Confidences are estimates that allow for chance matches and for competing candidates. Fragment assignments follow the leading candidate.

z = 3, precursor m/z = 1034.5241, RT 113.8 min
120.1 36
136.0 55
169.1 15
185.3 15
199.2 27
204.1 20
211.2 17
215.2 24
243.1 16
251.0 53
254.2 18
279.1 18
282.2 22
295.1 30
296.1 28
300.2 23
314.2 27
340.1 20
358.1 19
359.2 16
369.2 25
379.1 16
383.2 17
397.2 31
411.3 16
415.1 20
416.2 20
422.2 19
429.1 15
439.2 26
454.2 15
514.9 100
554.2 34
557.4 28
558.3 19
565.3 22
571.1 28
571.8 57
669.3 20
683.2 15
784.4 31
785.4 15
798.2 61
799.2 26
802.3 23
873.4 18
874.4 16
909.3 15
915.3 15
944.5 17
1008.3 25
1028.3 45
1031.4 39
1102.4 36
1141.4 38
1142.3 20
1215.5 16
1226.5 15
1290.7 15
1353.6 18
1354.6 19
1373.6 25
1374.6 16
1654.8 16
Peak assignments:
Imm-F: 120.1
Imm-Y: 136.0
b4++: 185.3
a2: 199.2
y2: 295.1
b4: 369.2
b9++: 514.9
b10++: 571.1
b6: 669.3
b7: 784.4
b7 iso1: 785.4
b9: 1028.3
b10: 1141.4
b10 iso1: 1142.3
b12: 1353.6
b12 iso1: 1354.6
Plausible peptides:
- ILAAYHDPM[Oxidation]LLVPGANVDEDPLFAIDYI - strong, 90%
Modifications: oxidation on M9; Molecular formula: C144H217N31O43S; Error: +1.2 ppm; Share of listed intensity explained: 32%; From protein: Uncharacterized protein (SPN3US_0165, G5DEQ8); Taxon: Salmonella phage; Measured neutral mass: 3100.550 Da

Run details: Species sampled: Salmonella phage SPN3US. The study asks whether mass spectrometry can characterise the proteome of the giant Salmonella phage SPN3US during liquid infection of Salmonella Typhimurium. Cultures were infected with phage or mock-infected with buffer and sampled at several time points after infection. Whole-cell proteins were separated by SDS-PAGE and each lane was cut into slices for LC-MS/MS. Proteolysis was carried out with trypsin. Tandem mass spectra were obtained on Orbitrap Fusion Lumos. Low-resolution MS/MS; allow 0.5 m/z on fragment masses.